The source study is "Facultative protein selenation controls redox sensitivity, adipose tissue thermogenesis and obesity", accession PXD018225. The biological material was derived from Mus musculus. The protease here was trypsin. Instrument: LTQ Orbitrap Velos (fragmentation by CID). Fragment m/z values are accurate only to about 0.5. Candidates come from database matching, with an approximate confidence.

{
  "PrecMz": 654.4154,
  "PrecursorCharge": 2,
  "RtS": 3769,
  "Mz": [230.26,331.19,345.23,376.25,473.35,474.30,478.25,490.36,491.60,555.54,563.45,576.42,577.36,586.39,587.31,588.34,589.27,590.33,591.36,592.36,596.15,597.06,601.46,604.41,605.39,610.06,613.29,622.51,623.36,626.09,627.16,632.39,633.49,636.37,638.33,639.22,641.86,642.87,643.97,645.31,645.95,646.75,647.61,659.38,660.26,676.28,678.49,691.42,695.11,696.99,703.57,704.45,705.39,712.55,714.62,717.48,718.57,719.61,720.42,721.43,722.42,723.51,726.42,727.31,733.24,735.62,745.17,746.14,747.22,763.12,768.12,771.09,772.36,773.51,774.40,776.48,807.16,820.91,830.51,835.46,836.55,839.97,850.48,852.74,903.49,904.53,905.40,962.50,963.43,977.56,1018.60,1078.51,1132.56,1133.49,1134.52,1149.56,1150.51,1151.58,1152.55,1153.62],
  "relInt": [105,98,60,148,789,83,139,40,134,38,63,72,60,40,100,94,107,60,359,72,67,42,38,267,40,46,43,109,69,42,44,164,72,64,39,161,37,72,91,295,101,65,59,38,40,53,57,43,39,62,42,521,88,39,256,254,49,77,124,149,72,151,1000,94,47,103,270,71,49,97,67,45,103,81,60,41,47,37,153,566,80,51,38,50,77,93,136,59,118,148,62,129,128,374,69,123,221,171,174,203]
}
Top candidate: [TMT6plex]-TFLLMPK[TMT6plex] (firm)
Chemical formula: C57[13C]8H108N10[15N]2O13S
Calculated monoisotopic mass: 1306.8089 Da
Precursor mass error: +5.6 ppm
Matched intensity: 36%
Backbone bonds with an ion: 6 of 6
Source protein: Equilibrative nucleobase transporter 1 (Slc43a3, A2AVZ9)
Protein positions: 204-210
Annotation: 331.19: b1; 376.25: y1; 473.35: y2; 474.30: y2 isotope; 478.25: b2; 563.45: a3; 586.39: y3-H2O; 587.31: y3-NH3; 591.36: b3; 592.36: b3 isotope; 604.41: y3; 605.39: y3 isotope; 645.31: parent-H2O++; 704.45: b4; 705.39: b4 isotope; 717.48: y4; 718.57: y4 isotope; 830.51: y5; 835.46: b5; 836.55: b5 isotope; 904.53: a6; 977.56: y6